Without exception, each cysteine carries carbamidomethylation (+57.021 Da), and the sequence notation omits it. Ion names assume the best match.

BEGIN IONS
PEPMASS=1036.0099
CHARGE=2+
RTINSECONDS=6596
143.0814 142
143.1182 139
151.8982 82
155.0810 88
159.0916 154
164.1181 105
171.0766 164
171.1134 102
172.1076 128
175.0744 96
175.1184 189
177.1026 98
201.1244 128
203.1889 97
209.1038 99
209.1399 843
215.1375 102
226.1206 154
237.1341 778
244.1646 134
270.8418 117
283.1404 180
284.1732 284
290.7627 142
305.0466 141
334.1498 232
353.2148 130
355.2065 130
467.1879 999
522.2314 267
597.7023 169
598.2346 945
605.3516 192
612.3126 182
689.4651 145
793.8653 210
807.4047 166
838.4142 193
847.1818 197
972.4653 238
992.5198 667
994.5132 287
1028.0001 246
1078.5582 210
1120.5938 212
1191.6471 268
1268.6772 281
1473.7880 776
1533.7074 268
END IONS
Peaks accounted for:
b4	467.1879
b5	598.2346
a2	209.1399
b2	237.1341
y14	1473.7880
y2	284.1732
y11	1191.6471
b3-H2O	334.1498
y10	1078.5582
y5	605.3516
internal-PNA	283.1404
y7	807.4047
y3	355.2065
internal-LS	201.1244
internal-HA	209.1038
Rank 1: HVDDMPNALSALSDLHAHK, 0.99
PTMs: none | Formula: C88H139N27O29S | Intensity explained: 51% | Backbone bonds with an ion: 9 of 18 | Protein: Hemoglobin subunit alpha (HBA1, P69905) | Precursor neutral mass: 2070.005 Da

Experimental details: Biological source: Homo sapiens. Sample conditions: material: colon mucosa biopsy; clinical group: rheumatoid arthritis, gastrointestinal healthy; method: label-free LC-MS/MS, Q Exactive Plus, positive DDA. Fragmentation used: HCD.